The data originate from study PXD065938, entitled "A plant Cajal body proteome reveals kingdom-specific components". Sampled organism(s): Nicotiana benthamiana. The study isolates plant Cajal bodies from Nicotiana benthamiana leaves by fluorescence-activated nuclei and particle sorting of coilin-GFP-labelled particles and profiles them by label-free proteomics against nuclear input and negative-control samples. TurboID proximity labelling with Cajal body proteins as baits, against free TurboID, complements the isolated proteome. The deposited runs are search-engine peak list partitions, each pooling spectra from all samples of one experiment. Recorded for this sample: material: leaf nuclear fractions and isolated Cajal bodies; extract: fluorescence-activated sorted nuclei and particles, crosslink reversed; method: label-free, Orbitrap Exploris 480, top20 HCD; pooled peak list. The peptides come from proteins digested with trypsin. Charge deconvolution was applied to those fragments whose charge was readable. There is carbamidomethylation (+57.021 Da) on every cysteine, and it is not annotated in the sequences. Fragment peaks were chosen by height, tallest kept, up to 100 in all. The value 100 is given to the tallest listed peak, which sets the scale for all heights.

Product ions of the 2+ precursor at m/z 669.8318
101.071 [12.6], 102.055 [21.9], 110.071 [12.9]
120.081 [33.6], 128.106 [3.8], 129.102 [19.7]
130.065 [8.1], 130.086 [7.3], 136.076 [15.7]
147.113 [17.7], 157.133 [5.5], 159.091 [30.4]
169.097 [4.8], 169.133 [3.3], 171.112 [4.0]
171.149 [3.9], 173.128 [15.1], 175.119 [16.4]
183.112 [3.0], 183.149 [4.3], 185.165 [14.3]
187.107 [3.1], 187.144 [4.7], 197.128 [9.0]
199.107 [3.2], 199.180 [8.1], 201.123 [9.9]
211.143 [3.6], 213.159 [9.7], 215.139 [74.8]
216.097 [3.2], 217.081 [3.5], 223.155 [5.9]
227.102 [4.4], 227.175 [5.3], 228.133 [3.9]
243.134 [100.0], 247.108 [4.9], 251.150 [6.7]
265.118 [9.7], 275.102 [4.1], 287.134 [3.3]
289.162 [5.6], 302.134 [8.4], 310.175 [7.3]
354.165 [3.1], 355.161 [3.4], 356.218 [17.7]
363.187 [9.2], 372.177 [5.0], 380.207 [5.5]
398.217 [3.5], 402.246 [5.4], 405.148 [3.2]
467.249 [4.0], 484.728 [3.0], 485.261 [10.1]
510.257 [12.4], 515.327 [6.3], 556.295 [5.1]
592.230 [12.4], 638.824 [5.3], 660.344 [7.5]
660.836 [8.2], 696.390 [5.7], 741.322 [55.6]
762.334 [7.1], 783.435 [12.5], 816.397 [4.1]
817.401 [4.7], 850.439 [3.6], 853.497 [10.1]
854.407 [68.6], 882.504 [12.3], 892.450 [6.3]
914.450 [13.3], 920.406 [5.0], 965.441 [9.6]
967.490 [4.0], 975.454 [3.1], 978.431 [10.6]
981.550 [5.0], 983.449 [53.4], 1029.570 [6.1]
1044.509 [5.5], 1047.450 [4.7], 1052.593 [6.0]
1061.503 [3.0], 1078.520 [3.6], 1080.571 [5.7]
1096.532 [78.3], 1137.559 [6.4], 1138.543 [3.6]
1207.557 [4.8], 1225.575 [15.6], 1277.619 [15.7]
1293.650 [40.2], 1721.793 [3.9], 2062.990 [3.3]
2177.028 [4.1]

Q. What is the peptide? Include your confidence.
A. LELELACFSEK
Reliability: near certain

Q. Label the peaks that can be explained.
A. 102.055 [immonium E]; 120.081 [immonium F]; 129.102 [y1-H2O+]; 130.086 [y1-NH3+]; 147.113 [y1+]; 215.139 [a2+]; 217.081 [SE internal]; 243.134 [b2+]; 354.165 [ELE-H2O internal]; 356.218 [b3+]; 363.187 [y3+]; 372.177 [ELE internal]; 467.249 [b4-H2O+]; 485.261 [b4+]; 510.257 [y4+]; 741.322 [y6+]; 854.407 [y7+]; 965.441 [y8-H2O+]; 983.449 [y8+]; 1078.520 [y9-H2O+]; 1096.532 [y9+]; 1207.557 [y10-H2O+]; 1225.575 [y10+]

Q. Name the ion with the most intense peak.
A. m/z 243.134 is identified as b2+, representing the first 2 residues (LE), charge 1+.

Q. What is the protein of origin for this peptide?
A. WPP domain-interacting tail-anchored protein 1 isoform X1 (LOC104244857, A0A1U7Y3F6, Nicotiana sylvestris), residues 62 to 72; the same sequence is also encoded elsewhere (other genes: 2).

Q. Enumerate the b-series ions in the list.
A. b2, b3 and b4.